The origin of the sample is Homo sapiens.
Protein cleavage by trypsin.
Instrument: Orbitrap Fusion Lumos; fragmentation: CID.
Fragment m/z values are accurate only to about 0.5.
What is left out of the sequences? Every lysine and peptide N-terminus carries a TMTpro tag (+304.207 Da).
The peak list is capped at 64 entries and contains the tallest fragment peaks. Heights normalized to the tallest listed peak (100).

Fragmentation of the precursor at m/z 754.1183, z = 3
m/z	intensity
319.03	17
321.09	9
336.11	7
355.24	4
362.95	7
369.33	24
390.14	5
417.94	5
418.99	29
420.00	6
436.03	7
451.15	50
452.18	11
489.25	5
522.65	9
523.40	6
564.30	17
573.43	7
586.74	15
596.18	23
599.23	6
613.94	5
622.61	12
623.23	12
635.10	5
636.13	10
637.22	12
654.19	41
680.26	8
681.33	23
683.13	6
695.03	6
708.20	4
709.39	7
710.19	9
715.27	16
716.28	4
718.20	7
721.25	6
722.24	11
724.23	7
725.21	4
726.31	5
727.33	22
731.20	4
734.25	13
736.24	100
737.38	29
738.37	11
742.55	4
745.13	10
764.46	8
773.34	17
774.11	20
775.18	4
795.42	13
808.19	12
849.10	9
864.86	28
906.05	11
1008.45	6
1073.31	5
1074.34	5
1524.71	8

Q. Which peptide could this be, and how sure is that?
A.
1. KPPITVDSVC[+47.9847]LK, probability 0.90

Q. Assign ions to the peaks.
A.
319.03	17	?
321.09	9	?
336.11	7	?
355.24	4	?
362.95	7	?
369.33	24	b1++
390.14	5	?
417.94	5	b2++
418.99	29	?
420.00	6	?
436.03	7	?
451.15	50	y1
452.18	11	y1 13C
489.25	5	?
522.65	9	b4++
523.40	6	?
564.30	17	y2
573.43	7	b5++
586.74	15	?
596.18	23	?
599.23	6	?
613.94	5	b6-H2O++
622.61	12	b6++
623.23	12	?
635.10	5	?
636.13	10	?
637.22	12	?
654.19	41	?
680.26	8	b7++
681.33	23	?
683.13	6	?
695.03	6	?
708.20	4	?
709.39	7	a1
710.19	9	?
715.27	16	y3
716.28	4	y3 13C
718.20	7	?
721.25	6	?
722.24	11	?
724.23	7	?
725.21	4	?
726.31	5	?
727.33	22	?
731.20	4	?
734.25	13	?
736.24	100	?
737.38	29	?
738.37	11	?
742.55	4	?
745.13	10	?
764.46	8	b9-H2O++
773.34	17	b9++
774.11	20	?
775.18	4	?
795.42	13	?
808.19	12	?
849.10	9	b10++
864.86	28	?
906.05	11	?
1008.45	6	?
1073.31	5	?
1074.34	5	?
1524.71	8	?